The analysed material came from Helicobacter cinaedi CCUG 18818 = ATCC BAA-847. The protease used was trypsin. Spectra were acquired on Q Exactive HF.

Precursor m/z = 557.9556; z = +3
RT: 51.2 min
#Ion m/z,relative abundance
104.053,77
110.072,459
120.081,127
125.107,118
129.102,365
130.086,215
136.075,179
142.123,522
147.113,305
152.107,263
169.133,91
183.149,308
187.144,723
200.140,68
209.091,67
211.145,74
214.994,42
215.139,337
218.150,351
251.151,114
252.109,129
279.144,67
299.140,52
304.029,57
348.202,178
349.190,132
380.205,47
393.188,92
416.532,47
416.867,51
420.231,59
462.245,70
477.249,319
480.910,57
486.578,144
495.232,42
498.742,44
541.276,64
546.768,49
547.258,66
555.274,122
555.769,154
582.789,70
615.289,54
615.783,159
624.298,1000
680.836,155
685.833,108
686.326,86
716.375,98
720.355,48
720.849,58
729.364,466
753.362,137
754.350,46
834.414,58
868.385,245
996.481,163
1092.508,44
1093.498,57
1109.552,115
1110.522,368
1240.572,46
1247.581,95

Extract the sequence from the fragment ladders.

The 3+ precursor at m/z 557.9556 corresponds to a neutral mass of 1670.845 Da.

y-ion series, C-terminus onward, starting at 19.018 (water plus a proton):
y1 147.113: +128.095 = K
y2 218.150: +71.037 = A
y3 349.190: +131.040 = M
y4 420.231: +71.041 = A
y5 477.249: +57.018 = G
y7 753.362: +276.113 = a gap (could be E + F, in either order)
y8 868.385: +115.023 = D
y9 996.481: +128.096 = K
y10 1110.522: +114.041 = N
y11 1247.581: +137.059 = H
Step from the final y ion to the whole peptide (MH+): 424.27 = an unresolved gap

So far the sequence reads [gap 424.27]HNKD[gap 276.113]GAMAK, with masses in place of the unread parts.

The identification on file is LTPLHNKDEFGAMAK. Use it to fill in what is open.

424.27: LTPL, 424.269 by calculation
276.113: EF, 276.111 by calculation
The peptide's calculated mass is 1670.845 Da.

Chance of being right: 0.99
Annotated peaks:
104.05 imm(M)
110.07 imm(H)
120.08 imm(F)
129.10 y1-H2O
130.09 y1-NH3
147.11 y1
183.15 int. PL-CO
187.14 a2
200.14 y2-H2O
211.15 int. PL
215.14 b2
218.15 y2
251.15 int. LH
252.11 int. HN
348.20 int. PLH
349.19 y3
380.21 int. HNK
420.23 y4
462.25 int. PLHN
477.25 y5
486.58 y13³⁺
495.23 int. HNKD
498.74 y9²⁺
547.26 y10-NH3²⁺
555.77 y10²⁺
615.29 y11-H2O²⁺
615.78 y11-NH3²⁺
624.30 y11²⁺
680.84 y12²⁺
720.36 y13-H2O²⁺
720.85 y13-NH3²⁺
729.36 y13²⁺
753.36 y7
868.39 y8
996.48 y9
1092.51 y10-H2O
1093.50 y10-NH3
1110.52 y10
1247.58 y11